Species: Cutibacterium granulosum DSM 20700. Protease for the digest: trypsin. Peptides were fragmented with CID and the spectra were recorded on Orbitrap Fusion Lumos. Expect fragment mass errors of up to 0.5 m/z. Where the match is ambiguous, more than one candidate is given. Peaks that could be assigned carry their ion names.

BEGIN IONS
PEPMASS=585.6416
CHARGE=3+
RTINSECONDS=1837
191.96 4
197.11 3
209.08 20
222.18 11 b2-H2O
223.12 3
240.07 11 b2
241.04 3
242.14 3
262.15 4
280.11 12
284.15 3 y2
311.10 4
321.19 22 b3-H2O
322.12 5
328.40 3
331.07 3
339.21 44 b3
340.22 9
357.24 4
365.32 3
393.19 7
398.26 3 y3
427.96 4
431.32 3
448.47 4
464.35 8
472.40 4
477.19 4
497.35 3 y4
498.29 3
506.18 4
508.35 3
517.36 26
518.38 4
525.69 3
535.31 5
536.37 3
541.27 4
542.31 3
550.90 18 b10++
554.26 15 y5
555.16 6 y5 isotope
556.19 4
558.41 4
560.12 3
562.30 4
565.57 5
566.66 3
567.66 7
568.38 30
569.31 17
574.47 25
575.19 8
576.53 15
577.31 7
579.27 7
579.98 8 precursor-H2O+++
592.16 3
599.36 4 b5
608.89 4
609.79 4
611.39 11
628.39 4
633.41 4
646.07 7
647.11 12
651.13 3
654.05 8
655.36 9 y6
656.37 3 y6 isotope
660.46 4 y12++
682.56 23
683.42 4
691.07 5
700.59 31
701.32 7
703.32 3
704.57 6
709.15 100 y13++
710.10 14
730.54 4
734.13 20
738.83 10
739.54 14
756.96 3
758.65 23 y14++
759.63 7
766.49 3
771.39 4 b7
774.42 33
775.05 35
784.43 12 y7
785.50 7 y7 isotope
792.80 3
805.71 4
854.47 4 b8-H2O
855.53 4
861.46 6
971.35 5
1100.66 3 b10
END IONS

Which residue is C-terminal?
K, that is, lysine.

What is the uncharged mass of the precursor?
Applying (m/z − 1.00728) × 3 yields 1753.903 Da.

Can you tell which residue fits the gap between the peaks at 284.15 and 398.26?
For a gap of 114.11, the match is asparagine (N), with residue mass 114.04.

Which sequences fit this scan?
(pyro)-QKVPYTATVETGVNHK, probability 99%

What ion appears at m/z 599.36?
The peak at m/z 599.36 belongs to b5, i.e. the first 5 residues (QKVPY), charge 1+.

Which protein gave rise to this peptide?
Secreted protein (H641_07372, U1F9U7), residues 89 to 104; it is shared, with other genes numbering 1.

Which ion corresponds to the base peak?
m/z 709.15 is y13++: the last 13 residues (PYTATVETGVNHK), charge 2+.